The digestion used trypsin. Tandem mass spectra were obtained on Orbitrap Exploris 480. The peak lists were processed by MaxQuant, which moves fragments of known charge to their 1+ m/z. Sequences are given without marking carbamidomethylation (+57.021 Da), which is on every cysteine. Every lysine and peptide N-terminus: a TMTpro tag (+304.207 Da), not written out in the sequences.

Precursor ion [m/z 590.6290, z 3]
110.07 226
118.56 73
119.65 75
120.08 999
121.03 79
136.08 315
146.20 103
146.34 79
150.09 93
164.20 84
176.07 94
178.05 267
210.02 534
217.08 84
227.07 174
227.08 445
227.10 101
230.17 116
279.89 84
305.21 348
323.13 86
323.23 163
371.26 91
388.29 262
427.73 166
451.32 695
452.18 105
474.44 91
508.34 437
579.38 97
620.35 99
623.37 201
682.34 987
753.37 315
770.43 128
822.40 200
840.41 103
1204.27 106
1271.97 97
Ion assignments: 451.32 = y1, 508.34 = y2, 623.37 = y3, 770.43 = y4, 682.34 = b3, 753.37 = b4, 840.41 = b5, 822.40 = b5-18, 120.08 = immonium F, 305.21 = whole tag
Peptide: DFDASCFDGK (prob. 0.99)
Formula: C65[13C]14H118N14[15N]4O25S | Calculated mass: 1768.8587 Da | Neutral mass: 1768.865 Da | Residues the ladder does not order: D1-D3